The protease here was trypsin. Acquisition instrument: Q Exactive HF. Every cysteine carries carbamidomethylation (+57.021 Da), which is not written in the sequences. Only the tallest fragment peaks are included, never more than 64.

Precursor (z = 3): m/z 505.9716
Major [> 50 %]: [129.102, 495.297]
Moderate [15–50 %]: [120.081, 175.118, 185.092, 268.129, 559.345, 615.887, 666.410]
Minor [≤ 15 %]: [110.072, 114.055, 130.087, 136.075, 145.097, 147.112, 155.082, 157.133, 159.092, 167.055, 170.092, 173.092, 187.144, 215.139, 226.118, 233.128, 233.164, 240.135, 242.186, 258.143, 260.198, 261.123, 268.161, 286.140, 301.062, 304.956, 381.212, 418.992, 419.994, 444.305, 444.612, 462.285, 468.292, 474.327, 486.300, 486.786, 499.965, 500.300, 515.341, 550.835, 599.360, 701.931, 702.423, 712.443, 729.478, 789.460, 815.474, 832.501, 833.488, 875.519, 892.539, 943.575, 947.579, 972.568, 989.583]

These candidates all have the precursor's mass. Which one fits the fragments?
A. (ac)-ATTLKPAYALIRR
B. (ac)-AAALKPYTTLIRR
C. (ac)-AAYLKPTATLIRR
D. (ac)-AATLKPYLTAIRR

Final answer: D, (ac)-AATLKPYLTAIRR. The b and y ion matches total 4 for A, 6 for B, 7 for C and 14 for D.

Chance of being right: 99%
Interpreted peaks:
114.055  b1
136.075  imm(Y)
145.097  AT-CO internal
155.082  AT-H2O internal
173.092  AT internal
175.118  y1
185.092  b2
187.144  TL-CO internal
215.139  TL internal
233.128  PY-CO internal
242.186  LK internal
258.143  a3
261.123  PY internal
268.129  b3-H2O
286.140  b3
381.212  b4-H2O
444.305  y3
444.612  y11(3+)
468.292  y12(3+)
486.786  y8-NH3(2+)
495.297  y8(2+)
499.965  prec-H2O(3+)
500.300  prec-NH3(3+)
515.341  y4
550.835  y9-NH3(2+)
559.345  y9(2+)
599.360  y5-NH3
615.887  y10(2+)
666.410  y11(2+)
701.931  y12(2+)
712.443  y6-NH3
729.478  y6
892.539  y7
972.568  y8-NH3
989.583  y8